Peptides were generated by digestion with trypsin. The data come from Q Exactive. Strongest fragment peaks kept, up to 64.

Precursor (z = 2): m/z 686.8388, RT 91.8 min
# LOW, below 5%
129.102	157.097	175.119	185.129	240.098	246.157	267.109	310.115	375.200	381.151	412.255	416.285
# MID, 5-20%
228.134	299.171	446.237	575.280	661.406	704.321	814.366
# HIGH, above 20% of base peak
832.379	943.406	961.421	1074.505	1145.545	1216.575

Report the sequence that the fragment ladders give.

The neutral mass calculated from the precursor m/z 686.8388 and charge 2+ is 1371.663 Da.

The y series is read from the C-terminus and starts from water plus a proton (19.018):
y1 175.119: +156.101 = R
y2 246.157: +71.038 = A
y3 375.200: +129.043 = E
y4 446.237: +71.037 = A
y5 575.280: +129.043 = E
y6 704.321: +129.041 = E
y7 832.379: +128.058 = Q
y8 961.421: +129.042 = E
y9 1074.505: +113.084 = L/I
y10 1145.545: +71.040 = A
y11 1216.575: +71.030 = A
Between the last y ion and the whole peptide (MH+): 156.10 = a gap, perhaps R, or G + V

b series read N-terminus first; origin at a proton (1.007):
b(n) 157.097: +156.090 = a gap, perhaps R, or G + V
b(n) 228.134: +71.037 = A
b(n) 299.171: +71.037 = A
b(n) 412.255: +113.084 = L/I

What the steps support is [156.090 Da]AALEQEEAEAR; they leave the rest open. Each L may be isoleucine.

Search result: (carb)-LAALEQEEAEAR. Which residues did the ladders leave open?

(carb)-L accounts for the 156.090 gap (calc. 156.090).
Calculated mass 1371.663 Da; observed 1371.663 Da.

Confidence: 85%
Ions assigned: a1 = 129.102 | b1 = 157.097 | y1 = 175.119 | AL internal = 185.129 | b2 = 228.134 | y2 = 246.157 | b3 = 299.171 | y3 = 375.200 | b4 = 412.255 | y4 = 446.237 | y5 = 575.280 | y6 = 704.321 | y7-18 = 814.366 | y7 = 832.379 | y8-18 = 943.406 | y8 = 961.421 | y9 = 1074.505 | y10 = 1145.545 | y11 = 1216.575